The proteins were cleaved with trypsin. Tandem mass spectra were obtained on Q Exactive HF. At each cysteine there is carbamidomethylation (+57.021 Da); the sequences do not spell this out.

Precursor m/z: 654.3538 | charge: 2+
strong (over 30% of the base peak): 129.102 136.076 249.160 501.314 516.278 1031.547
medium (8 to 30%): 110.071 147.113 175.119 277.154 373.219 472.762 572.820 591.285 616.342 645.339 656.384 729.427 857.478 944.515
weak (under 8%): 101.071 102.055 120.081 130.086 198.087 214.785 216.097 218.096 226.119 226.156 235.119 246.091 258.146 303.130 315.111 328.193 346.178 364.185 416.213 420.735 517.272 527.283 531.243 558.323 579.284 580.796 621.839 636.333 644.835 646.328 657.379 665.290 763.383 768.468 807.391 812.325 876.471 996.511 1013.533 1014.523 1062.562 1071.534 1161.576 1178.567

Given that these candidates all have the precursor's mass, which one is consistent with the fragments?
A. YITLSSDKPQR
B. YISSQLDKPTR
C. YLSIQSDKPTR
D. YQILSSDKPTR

(B)

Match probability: 99%
Fragment ions:
175.119 → y_1
373.219 → y_3
501.314 → y_4
616.342 → y_5
729.427 → y_6
857.478 → y_7
944.515 → y_8
472.762 → y_8++
1031.547 → y_9
516.278 → y_9++
572.820 → y_10++
277.154 → b_2
364.185 → b_3
579.284 → b_5
807.391 → b_7
420.735 → y_7-NH3++
1013.533 → y_9-H2O
346.178 → b_3-H2O
1014.523 → b_9-H2O
249.160 → a_2
645.339 → p-H2O++
198.087 → internal SQ-H2O
216.097 → internal SQ
226.156 → internal KP
303.130 → internal SSQ
416.213 → internal ISSQ
101.071 → imm Q
136.076 → imm Y